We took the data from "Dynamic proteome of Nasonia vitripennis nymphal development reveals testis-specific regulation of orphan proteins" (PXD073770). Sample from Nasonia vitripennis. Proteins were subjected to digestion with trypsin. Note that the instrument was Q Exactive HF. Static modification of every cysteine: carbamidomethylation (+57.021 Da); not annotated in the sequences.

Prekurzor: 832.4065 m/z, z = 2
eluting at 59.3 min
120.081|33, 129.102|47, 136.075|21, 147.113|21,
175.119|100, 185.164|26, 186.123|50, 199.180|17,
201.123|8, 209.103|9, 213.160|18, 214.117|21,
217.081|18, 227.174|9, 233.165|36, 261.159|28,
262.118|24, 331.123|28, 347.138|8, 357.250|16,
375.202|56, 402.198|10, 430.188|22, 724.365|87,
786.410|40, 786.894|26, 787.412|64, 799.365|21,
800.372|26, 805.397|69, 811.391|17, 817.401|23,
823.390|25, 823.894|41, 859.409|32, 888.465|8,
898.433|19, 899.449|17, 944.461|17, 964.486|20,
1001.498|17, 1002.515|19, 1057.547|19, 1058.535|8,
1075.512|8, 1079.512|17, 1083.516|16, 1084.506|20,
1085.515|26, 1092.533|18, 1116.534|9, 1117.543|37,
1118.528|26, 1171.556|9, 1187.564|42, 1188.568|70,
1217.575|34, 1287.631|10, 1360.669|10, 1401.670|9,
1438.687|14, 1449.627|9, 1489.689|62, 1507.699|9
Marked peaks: 175.119: y1 +R | 805.397: y6 | 724.365: y11^2 | 217.081: b2 +SE | 331.123: b3 +N | 430.188: b4 +V | 859.409: b7 +CLR | 1489.689: b12 | 944.461: y7-NH3 | 1057.547: y8-NH3 | 1217.575: y9-NH3 | 402.198: a4 | 823.390: precursor-H2O^2 | 823.894: precursor-NH3^2 | 120.081: immonium F
Candidates, best first: {"SENVCLRPWAFER": "almost certain, 99%"}
Monoisotopic mass: 1662.7937 Da | Intensity explained: 35% | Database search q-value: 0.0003 | Precursor neutral mass: 1662.798 Da | Residues the ladder does not order: S1-E2, C5-R7, P8-E12